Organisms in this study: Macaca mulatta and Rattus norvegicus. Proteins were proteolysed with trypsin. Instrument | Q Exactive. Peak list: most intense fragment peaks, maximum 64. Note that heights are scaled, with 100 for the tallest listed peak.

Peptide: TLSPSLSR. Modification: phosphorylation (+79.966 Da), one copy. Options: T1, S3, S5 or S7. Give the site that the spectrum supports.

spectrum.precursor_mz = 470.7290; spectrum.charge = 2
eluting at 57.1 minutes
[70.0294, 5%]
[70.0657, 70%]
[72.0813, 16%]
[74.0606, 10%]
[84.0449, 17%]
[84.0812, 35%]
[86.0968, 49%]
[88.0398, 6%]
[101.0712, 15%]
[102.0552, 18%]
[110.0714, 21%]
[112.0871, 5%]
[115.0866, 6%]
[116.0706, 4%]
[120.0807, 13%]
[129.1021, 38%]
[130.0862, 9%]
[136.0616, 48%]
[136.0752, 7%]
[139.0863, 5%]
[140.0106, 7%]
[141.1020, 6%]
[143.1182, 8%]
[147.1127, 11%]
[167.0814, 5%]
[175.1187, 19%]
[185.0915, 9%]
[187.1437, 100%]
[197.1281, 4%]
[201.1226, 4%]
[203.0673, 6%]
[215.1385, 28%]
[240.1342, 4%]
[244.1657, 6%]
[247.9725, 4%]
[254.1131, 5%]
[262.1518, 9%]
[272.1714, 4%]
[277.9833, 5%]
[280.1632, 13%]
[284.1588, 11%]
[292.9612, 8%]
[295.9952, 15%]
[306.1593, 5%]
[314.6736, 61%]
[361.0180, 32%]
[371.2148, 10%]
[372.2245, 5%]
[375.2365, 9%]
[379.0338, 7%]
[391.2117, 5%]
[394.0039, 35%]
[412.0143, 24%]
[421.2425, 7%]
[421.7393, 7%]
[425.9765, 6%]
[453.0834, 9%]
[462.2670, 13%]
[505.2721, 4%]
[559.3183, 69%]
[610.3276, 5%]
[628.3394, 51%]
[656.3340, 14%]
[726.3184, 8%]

The modification must be on S3, not on T1, to fit b2+ at 215.1385 and y6+ at 726.3184. The evidence from y5++ at 280.1632, y4+ at 462.2670 and y5+ at 559.3183 fits S3 and not S5. ion(s): y5++ at 280.1632, y4+ at 462.2670 and y5+ at 559.3183 | fits: S3 | does not fit: S7. Site: S3. Peptide: TLS[+79.9663]PSLSR.

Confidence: 0.99
Assigned peaks:
- 70.0657: imm. P
- 74.0606: a1+
- 86.0968: imm. L/I
- 112.0871: imm. R-NH3
- 167.0814: internal-PS-H2O
- 175.1187: y1+
- 185.0915: internal-PS
- 187.1437: a2+
- 197.1281: b2-H2O+
- 201.1226: internal-SL
- 215.1385: b2+
- 262.1518: y2+
- 280.1632: y5++
- 284.1588: b3-H3PO4+
- 314.6736: y6-H3PO4++
- 371.2148: y7-H3PO4++
- 375.2365: y3+
- 421.7393: precursor-H3PO4++
- 462.2670: y4+
- 559.3183: y5+
- 628.3394: y6-H3PO4+
- 726.3184: y6+